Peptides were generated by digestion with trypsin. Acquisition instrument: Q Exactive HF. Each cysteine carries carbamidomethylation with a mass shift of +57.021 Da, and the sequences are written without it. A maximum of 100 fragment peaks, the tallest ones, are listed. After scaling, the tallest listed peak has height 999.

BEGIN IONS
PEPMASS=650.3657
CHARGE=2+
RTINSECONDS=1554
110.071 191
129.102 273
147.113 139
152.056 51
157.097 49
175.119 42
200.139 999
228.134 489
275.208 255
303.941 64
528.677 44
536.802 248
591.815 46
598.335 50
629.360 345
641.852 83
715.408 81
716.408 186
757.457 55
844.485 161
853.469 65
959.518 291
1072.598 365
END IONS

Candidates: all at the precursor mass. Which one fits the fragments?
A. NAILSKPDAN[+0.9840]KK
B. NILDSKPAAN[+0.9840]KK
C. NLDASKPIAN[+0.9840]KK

Answer: B (NILDSKPAAN[+0.9840]KK).

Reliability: probable
Annotated peaks:
m/z 129.102: y1-H2O
m/z 147.113: y1
m/z 200.139: a2
m/z 228.134: b2
m/z 275.208: y2
m/z 536.802: y10++
m/z 629.360: y6
m/z 641.852: p-NH3++
m/z 757.457: y7
m/z 844.485: y8
m/z 959.518: y9
m/z 1072.598: y10